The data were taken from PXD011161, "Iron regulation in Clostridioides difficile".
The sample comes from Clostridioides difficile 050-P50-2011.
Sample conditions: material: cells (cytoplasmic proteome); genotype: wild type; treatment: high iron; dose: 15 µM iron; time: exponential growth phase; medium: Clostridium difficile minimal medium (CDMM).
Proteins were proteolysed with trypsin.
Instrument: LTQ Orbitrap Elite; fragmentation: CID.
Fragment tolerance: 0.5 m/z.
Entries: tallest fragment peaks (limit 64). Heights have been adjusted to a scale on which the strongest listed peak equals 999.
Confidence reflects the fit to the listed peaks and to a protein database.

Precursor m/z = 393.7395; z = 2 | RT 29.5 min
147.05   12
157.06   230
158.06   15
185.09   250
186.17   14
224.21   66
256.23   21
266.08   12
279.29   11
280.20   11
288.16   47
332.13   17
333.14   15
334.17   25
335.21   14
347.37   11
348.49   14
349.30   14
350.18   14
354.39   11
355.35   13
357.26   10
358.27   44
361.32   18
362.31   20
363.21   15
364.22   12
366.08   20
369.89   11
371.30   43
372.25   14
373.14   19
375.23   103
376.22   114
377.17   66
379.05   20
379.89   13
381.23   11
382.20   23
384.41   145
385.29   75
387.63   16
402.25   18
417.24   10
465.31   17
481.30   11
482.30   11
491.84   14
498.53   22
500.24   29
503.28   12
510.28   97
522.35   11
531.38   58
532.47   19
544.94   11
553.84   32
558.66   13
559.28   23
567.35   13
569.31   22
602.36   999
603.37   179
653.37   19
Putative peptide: AIAEALAK - 0.99
Modified residues: none | Precursor mass error: -0.3 ppm | Explained intensity: 55% | Bond coverage: 4 of 7 | Neutral mass: 785.464 Da | Stretches of unproven order: E4-L6, A7-K8
Peak annotations:
a2	157.06
b2	185.09
b3	256.23
y7 2+	358.27
y5	531.38
y5 isotope	532.47
b6	569.31
y6	602.36
y6 isotope	603.37